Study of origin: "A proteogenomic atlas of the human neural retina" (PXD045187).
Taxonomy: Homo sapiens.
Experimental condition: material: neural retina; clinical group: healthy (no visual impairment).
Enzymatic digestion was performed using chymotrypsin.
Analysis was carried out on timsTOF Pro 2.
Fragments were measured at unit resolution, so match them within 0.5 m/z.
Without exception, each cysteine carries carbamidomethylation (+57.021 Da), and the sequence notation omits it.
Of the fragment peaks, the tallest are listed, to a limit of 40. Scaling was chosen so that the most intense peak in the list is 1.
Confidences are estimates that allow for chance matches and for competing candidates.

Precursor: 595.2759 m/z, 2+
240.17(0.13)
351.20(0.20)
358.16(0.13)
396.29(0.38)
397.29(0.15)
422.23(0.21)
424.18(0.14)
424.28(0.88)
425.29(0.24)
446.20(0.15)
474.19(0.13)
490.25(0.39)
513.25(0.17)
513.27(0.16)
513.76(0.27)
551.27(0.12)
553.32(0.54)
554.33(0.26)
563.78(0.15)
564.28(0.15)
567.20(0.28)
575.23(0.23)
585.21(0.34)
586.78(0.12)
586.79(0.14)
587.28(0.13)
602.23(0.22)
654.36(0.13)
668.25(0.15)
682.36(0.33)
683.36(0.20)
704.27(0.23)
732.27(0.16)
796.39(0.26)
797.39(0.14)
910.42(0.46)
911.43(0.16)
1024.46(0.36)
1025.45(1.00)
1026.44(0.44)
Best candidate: [Gln->pyro-Glu]-QKAIEENNNF [favoured, 80%]; alternatively [Gln->pyro-Glu]-QKALEENNNF [outside chance, 15%]
Leucine and isoleucine cannot be told apart here.
Observed mass: 1188.537 Da
Annotation (top candidate):
b2	240.17
b4	424.28
b5	553.32
b6	682.36
b7	796.39
b8	910.42
b9	1024.46
y4-H2O	490.25
a4	396.29
a6	654.36
b4 iso1	425.29
b5 iso1	554.33
b7 iso1	797.39
b8 iso1	911.43